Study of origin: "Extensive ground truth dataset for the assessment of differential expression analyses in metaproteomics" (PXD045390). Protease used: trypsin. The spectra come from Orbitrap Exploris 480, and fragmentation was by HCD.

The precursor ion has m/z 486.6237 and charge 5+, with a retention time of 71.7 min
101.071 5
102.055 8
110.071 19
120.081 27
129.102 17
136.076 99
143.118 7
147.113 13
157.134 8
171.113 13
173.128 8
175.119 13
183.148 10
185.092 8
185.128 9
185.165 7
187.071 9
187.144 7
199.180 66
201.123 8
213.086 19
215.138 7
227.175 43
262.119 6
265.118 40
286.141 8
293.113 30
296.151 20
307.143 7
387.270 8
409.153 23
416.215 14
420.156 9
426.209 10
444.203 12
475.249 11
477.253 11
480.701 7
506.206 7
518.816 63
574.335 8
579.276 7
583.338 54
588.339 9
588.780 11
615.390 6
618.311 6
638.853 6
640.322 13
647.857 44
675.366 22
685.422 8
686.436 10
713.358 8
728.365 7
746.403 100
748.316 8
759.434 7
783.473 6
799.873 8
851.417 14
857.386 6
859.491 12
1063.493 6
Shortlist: {"NFM[Oxidation]PLPDFGGHHPDPNPVHC[Carbamidomethyl]K": "99%"}
Modifications: oxidation on M3 and carbamidomethylation on C20; Intensity explained: 17%; Bonds covered: 11 of 20; Precursor neutral mass: 2428.082 Da; Order not shown by the fragments: N1-F2, L5-P6, F8-H12, P13-D14, P15-N16, P17-V18
Ion assignments:
101.071 5 unassigned
102.055 8 unassigned
110.071 19 immonium H
120.081 27 immonium F
129.102 17 y1-H2O
136.076 99 unassigned
143.118 7 unassigned
147.113 13 y1
157.134 8 unassigned
171.113 13 unassigned
173.128 8 unassigned
175.119 13 unassigned
183.148 10 unassigned
185.092 8 unassigned
185.128 9 unassigned
185.165 7 unassigned
187.071 9 unassigned
187.144 7 unassigned
199.180 66 unassigned
201.123 8 unassigned
213.086 19 unassigned
215.138 7 unassigned
227.175 43 unassigned
262.119 6 b2
265.118 40 unassigned
286.141 8 unassigned
293.113 30 unassigned
296.151 20 unassigned
307.143 7 y2
387.270 8 unassigned
409.153 23 b3
416.215 14 unassigned
420.156 9 unassigned
426.209 10 y7^2+
444.203 12 y3
475.249 11 unassigned
477.253 11 unassigned
480.701 7 unassigned
506.206 7 b4
518.816 63 unassigned
574.335 8 unassigned
579.276 7 unassigned
583.338 54 unassigned
588.339 9 unassigned
588.780 11 unassigned
615.390 6 unassigned
618.311 6 unassigned
638.853 6 unassigned
640.322 13 y5
647.857 44 unassigned
675.366 22 unassigned
685.422 8 unassigned
686.436 10 unassigned
713.358 8 unassigned
728.365 7 unassigned
746.403 100 unassigned
748.316 8 unassigned
759.434 7 unassigned
783.473 6 unassigned
799.873 8 y14^2+
851.417 14 y7
857.386 6 y15^2+
859.491 12 unassigned
1063.493 6 y9
Another precursor seems to contribute: LLASLGDGVK, charge 2, m/z 486.79; its peaks: 227.175 b2 | 475.249 y5 | 675.366 y7 | 746.403 y8 | 859.491 y9